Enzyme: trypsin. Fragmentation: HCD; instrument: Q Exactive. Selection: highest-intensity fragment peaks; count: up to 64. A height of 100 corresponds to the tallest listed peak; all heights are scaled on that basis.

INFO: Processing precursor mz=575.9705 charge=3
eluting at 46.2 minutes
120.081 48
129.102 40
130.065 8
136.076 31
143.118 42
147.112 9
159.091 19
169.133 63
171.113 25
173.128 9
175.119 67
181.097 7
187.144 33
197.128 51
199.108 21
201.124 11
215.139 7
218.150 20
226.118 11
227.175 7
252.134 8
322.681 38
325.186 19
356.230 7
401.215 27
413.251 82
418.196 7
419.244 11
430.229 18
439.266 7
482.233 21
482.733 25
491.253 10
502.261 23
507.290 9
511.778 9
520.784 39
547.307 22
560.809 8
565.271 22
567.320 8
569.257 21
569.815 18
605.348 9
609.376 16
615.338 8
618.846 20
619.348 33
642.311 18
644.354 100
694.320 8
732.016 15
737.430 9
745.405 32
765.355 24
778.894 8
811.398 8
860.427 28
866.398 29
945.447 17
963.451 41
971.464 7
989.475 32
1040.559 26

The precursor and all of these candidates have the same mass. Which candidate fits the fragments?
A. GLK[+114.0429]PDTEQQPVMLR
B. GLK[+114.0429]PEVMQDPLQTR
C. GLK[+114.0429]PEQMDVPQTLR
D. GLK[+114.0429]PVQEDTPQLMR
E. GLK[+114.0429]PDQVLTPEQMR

The peptide is GLK[+114.0429]PVQEDTPQLMR (D).

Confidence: 0.99
Fragment matches: {"a2": 143.118, "b2": 171.113, "y1": 175.119, "y5++": 322.681, "int. PVQ": 325.186, "b3": 413.251, "y3": 419.244, "int. K[+114.0429]PV": 439.266, "b8++": 491.253, "y4": 547.307, "int. PVQED": 569.257, "b5": 609.376, "y5": 644.354, "b6": 737.430, "y6": 745.405, "y7": 860.427, "y8-H2O": 971.464, "y8": 989.475}